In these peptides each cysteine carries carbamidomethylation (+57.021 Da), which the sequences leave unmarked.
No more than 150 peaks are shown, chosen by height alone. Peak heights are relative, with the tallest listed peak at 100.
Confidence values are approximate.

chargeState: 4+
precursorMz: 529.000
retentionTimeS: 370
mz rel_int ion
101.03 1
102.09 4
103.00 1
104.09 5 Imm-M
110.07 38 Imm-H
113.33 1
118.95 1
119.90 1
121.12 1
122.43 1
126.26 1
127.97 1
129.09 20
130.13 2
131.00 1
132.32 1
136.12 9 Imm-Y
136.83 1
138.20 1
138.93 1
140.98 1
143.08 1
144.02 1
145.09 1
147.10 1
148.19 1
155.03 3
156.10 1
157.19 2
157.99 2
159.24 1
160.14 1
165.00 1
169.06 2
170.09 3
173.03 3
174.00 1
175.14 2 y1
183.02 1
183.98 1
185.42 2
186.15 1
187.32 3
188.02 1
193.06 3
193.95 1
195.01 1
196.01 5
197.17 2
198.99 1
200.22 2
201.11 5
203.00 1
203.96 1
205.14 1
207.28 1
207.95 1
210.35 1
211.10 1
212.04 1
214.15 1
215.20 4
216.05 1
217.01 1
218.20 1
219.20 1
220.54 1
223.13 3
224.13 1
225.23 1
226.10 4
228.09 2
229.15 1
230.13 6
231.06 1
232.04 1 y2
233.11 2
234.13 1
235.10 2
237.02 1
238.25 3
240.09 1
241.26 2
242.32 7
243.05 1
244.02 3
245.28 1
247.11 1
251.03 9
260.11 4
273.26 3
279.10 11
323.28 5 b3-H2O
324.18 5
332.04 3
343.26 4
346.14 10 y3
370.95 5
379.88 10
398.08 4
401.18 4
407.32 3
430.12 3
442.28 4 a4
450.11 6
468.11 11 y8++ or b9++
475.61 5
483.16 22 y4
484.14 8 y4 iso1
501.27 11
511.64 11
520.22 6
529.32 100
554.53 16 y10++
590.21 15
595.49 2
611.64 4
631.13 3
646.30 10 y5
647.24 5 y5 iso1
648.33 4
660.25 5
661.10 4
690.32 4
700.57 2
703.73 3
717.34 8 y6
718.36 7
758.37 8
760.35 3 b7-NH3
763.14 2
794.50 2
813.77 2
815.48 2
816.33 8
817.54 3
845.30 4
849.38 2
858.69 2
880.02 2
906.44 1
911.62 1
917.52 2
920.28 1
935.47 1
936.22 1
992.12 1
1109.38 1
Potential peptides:
1. LKVEGYSGTAGDSMAYHNGR | confident
Modifications: none; Formula: C89H137N27O31S; Matched intensity: 26%; Neutral mass: 2111.971 Da

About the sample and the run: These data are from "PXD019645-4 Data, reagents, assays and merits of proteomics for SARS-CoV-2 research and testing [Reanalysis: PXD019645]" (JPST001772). Digestion was done with trypsin. Analysis was carried out on Orbitrap Fusion Lumos. The fragment scans are low resolution (about ±0.5 m/z).